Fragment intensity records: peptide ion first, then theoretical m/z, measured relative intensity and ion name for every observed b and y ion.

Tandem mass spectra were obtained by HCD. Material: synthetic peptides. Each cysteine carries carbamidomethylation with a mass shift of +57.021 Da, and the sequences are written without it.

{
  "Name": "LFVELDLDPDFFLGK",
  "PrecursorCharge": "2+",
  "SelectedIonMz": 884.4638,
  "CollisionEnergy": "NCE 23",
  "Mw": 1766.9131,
  "MZ": [147.113,204.134,261.160,317.218,360.228,464.287,489.271,602.355,611.355,704.853,717.382,754.388,823.435,827.922,830.466,938.462,945.493,1051.546,1166.573,1279.657,1408.699,1507.768],
  "I": [39,343,581,107,247,190,501,305,53,39,401,315,1000,38,302,883,352,328,731,498,364,111],
  "annotation": ["y1+","y2+","b2+","y3+","b3+","y4+","b4+","b5+","y5+","y12++","b6+","y13++","y7+","y14++","b7+","y8+","b8+","y9+","y10+","y11+","y12+","y13+"]
}

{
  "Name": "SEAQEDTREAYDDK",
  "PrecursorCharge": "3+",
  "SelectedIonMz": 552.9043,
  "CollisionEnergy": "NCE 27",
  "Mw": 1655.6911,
  "MZ": [147.113,189.087,217.082,262.140,288.119,499.233,540.230,556.746,621.268,685.297,720.815,785.337],
  "I": [47,259,336,93,51,91,24,37,144,211,1000,54],
  "annotation": ["y1+","y3++","b2+","y2+","b3+","y8++","y4+","y9++","y10++","y11++","y12++","y13++"]
}

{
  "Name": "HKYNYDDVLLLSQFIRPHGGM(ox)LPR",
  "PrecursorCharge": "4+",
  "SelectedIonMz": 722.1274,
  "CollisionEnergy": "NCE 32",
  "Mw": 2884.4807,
  "MZ": [175.119,266.161,272.172,385.256,411.182,429.224,468.696,504.602,518.230,542.296,543.267,574.772,579.991,617.686,631.314,646.334,648.853,687.856,706.331,712.883,747.392,756.399,812.941,821.358,869.483,880.446,916.815,926.025,936.385,975.559,1033.072,1035.453,1090.586,1148.537,1261.621,1374.718],
  "I": [29,59,23,9,68,20,350,41,320,41,23,262,36,32,102,26,234,14,30,266,22,1000,811,69,546,60,10,231,130,26,37,173,20,186,66,14],
  "annotation": ["y1+","b2+","y2+","y3+","b6++","b3+","b7++","y13+++","b8++","y14+++","b4+","b9++","y15+++","y16+++","b10++","y6+","y11++","b11++","b5+","y12++","b18+++","y13++","y14++","b6+","y15++","y8+","y23+++","y16++","b7+","y17++","y18++","b8+","y19++","b9+","b10+","y23++"]
}

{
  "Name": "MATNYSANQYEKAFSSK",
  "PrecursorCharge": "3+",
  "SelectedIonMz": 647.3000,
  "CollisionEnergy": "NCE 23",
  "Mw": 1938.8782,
  "MZ": [147.113,203.085,234.145,304.133,321.177,418.175,480.245,539.282,601.296,636.815,680.331,761.862,796.420,818.884,869.408,904.926,959.483,1201.585],
  "I": [98,309,30,103,36,35,46,48,86,183,749,515,38,510,1000,465,54,22],
  "annotation": ["y1+","b2+","y2+","b3+","y3+","b4+","y8++","y5+","y10++","y11++","y12++","y13++","y7+","y14++","y15++","y16++","y8+","y10+"]
}

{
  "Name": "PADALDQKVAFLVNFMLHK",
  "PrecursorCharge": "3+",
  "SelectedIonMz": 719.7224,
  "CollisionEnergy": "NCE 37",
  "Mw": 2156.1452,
  "MZ": [147.113,169.097,284.124,284.172,355.161,397.256,468.245,528.296,583.272,675.365,711.331,789.408,839.426,888.476,938.494,1001.560,1009.531,1148.629,1156.600,1219.666,1318.734],
  "I": [355,704,1000,871,802,417,304,270,467,289,221,636,255,472,150,268,153,319,109,466,172],
  "annotation": ["y1+","b2+","b3+","y2+","b4+","y3+","b5+","y4+","b6+","y5+","b7+","y6+","b8+","y7+","b9+","y8+","b10+","y9+","b11+","y10+","y11+"]
}